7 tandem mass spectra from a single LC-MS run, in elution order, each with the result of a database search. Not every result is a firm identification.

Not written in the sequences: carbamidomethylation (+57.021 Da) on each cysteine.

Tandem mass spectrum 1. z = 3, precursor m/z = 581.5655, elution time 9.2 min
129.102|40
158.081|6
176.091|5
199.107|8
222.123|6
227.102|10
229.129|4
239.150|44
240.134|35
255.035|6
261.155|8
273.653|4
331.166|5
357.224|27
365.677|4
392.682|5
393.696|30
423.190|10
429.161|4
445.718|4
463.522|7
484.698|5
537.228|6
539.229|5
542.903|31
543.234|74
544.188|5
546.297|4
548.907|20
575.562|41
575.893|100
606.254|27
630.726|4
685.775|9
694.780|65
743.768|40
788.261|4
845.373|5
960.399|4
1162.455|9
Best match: QKPESDDDS[+79.9663]DRENK
Match probability: 99%
Modifications: phosphorylation on S9
Elemental formula: C64H104N21O34P
Calculated mass: 1741.6792 Da
Mass error: -2.6 ppm
Cleavages seen: 5 of 13
Source protein: Protein IWS1 homolog (IWS1, Q96ST2)
Location: 325-338
Measured neutral mass: 1741.675 Da
Order taken from the database: Q1-K2, P3-E4, S5-S9, R11-E12, N13-K14
Peak annotations:
129.102|40 <y1-18>
158.081|6 <none>
176.091|5 <none>
199.107|8 <internal PE-28>
222.123|6 <none>
227.102|10 <internal PE>
229.129|4 <none>
239.150|44 <b2-18>
240.134|35 <b2-17>
255.035|6 <none>
261.155|8 <y2>
273.653|4 <y4^2+>
331.166|5 <y5^2+>
357.224|27 <none>
365.677|4 <y6-98^2+>
392.682|5 <none>
393.696|30 <none>
423.190|10 <y7-98^2+>
429.161|4 <internal PESD>
445.718|4 <none>
463.522|7 <none>
484.698|5 <none>
537.228|6 <none>
539.229|5 <none>
542.903|31 <none>
543.234|74 <none>
544.188|5 <internal PESDD>
546.297|4 <y4>
548.907|20 <p-98^3+>
575.562|41 <p-18^3+>
575.893|100 <p-17^3+>
606.254|27 <none>
630.726|4 <y10^2+>
685.775|9 <none>
694.780|65 <y12-98^2+>
743.768|40 <y12^2+>
788.261|4 <none>
845.373|5 <y7-98>
960.399|4 <y8-98>
1162.455|9 <y10-98>

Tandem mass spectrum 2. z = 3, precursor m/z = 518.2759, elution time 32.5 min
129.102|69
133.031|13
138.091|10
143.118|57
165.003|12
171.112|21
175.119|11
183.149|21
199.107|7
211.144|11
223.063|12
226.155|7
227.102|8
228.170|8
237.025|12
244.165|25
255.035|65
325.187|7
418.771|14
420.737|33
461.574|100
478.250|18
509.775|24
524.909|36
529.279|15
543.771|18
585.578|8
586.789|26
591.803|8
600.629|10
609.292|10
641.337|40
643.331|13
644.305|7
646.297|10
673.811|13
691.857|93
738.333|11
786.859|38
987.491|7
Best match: AVPLNASKQDGPMPK
Match probability: 99%
Modifications: none
Elemental formula: C67H113N19O21S
Calculated mass: 1551.8079 Da
Mass error: -1.3 ppm
Cleavages seen: 7 of 14
Source protein: Vesicle-associated membrane protein-associated protein A (VAPA, Q9P0L0)
Location: 147-161
Measured neutral mass: 1551.806 Da
Order taken from the database: A1-V2, N5-A6, S7-Q9, G11-M13, P14-K15
Peak annotations:
129.102|69 <y1-18>
133.031|13 <none>
138.091|10 <none>
143.118|57 <a2>
165.003|12 <none>
171.112|21 <b2>
175.119|11 <none>
183.149|21 <none>
199.107|7 <none>
211.144|11 <none>
223.063|12 <none>
226.155|7 <y2-18>
227.102|8 <none>
228.170|8 <none>
237.025|12 <none>
244.165|25 <y2>
255.035|65 <none>
325.187|7 <internal PLN>
418.771|14 <none>
420.737|33 <none>
461.574|100 <y13^3+>
478.250|18 <none>
509.775|24 <none>
524.909|36 <none>
529.279|15 <y5>
543.771|18 <none>
585.578|8 <none>
586.789|26 <y11^2+>
591.803|8 <none>
600.629|10 <none>
609.292|10 <none>
641.337|40 <none>
643.331|13 <y12^2+>
644.305|7 <y6>
646.297|10 <none>
673.811|13 <none>
691.857|93 <y13^2+>
738.333|11 <none>
786.859|38 <none>
987.491|7 <y9>

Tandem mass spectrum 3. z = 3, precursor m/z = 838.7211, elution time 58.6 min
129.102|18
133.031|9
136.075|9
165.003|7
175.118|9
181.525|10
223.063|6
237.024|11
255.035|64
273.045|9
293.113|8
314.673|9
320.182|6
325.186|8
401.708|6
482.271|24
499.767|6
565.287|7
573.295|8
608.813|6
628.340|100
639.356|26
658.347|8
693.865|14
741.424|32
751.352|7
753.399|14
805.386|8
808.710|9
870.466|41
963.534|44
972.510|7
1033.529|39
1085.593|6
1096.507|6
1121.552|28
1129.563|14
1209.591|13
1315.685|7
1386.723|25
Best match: unidentified
Measured neutral mass: 2513.141 Da

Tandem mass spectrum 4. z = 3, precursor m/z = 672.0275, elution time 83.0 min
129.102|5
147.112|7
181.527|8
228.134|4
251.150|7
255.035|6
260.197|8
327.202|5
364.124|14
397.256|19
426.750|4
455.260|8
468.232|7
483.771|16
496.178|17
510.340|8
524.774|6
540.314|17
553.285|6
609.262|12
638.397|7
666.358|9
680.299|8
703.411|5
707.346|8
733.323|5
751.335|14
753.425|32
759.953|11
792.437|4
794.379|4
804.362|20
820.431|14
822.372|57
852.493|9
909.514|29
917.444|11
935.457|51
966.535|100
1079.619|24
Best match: unknown
Measured neutral mass: 2013.061 Da

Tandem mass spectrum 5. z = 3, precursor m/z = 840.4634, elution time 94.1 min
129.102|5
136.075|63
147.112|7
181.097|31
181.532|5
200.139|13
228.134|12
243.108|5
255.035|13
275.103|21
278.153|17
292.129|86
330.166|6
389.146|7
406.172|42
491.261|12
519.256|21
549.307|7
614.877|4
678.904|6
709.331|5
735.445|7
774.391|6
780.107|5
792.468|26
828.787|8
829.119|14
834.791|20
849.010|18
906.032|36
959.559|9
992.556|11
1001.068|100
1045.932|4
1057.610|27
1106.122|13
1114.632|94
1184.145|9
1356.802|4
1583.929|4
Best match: YQNIW[+3.9949]NINLQLRPSLITGIMK
Match probability: 90%
Modifications: oxidation to kynurenine on W5
Elemental formula: C114H187N31O31S
Calculated mass: 2518.3730 Da
Mass error: -1.8 ppm
Cleavages seen: 13 of 20
Source protein: Glutathione S-transferase kappa 1 (GSTK1, Q9Y2Q3)
Location: 29-49
Measured neutral mass: 2518.368 Da
Order taken from the database: Y1-Q2, L11-R12, P13-I16, T17-I19
Peak annotations:
129.102|5 <y1-18>
136.075|63 <imm Y>
147.112|7 <y1>
181.097|31 <none>
181.532|5 <none>
200.139|13 <internal NI-28>
228.134|12 <internal NI>
243.108|5 <internal QN>
255.035|13 <none>
275.103|21 <b2-17>
278.153|17 <y2>
292.129|86 <b2>
330.166|6 <none>
389.146|7 <b3-17>
406.172|42 <b3>
491.261|12 <a4>
519.256|21 <b4>
549.307|7 <y5>
614.877|4 <y11^2+>
678.904|6 <y12^2+>
709.331|5 <b5>
735.445|7 <y13^2+>
774.391|6 <none>
780.107|5 <none>
792.468|26 <y14^2+>
828.787|8 <none>
829.119|14 <none>
834.791|20 <p-17^3+>
849.010|18 <y15^2+>
906.032|36 <y16^2+>
959.559|9 <y9>
992.556|11 <y17-17^2+>
1001.068|100 <y17^2+>
1045.932|4 <none>
1057.610|27 <y18^2+>
1106.122|13 <y19-17^2+>
1114.632|94 <y19^2+>
1184.145|9 <none>
1356.802|4 <y12>
1583.929|4 <y14>

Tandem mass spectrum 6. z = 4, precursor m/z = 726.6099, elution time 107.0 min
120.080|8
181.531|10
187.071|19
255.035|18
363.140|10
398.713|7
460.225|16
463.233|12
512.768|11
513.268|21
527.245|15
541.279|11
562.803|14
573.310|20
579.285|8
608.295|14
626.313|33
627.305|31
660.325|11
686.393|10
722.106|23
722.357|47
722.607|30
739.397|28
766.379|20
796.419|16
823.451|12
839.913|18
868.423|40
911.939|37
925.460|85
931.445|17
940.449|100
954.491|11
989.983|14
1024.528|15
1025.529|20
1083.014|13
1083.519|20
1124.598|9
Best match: none found
Measured neutral mass: 2902.410 Da

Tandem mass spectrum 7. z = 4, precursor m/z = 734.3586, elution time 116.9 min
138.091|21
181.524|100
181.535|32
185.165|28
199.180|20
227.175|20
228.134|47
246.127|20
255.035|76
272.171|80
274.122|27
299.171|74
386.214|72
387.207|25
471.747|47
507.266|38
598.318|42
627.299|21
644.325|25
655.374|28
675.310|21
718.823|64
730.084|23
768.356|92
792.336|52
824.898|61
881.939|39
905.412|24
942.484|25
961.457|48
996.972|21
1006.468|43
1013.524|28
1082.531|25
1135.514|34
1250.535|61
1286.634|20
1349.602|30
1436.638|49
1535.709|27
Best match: no peptide assigned
Measured neutral mass: 2933.405 Da

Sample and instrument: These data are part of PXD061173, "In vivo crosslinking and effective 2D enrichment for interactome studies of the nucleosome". The sample derives from Homo sapiens. The study improves an in vivo crosslinking mass spectrometry workflow using the azide-tagged crosslinker DSBSO, combining affinity enrichment on DBCO magnetic beads with size exclusion chromatography to map protein-protein interactions. Whole K562 cells or their nuclear extracts were crosslinked in replicates, and several SEC fractions per sample were analysed by LC-MS. Sample details: strain: K562; material: whole cells; treatment: in vivo crosslinking with DSBSO; dose: 2 mM DSBSO; extract: DBCO bead affinity enrichment of crosslinked peptides, size exclusion fractionation; fraction: SEC fraction 10. Protein digestion was performed with trypsin. Precursors were fragmented using HCD; instrument: Orbitrap Eclipse.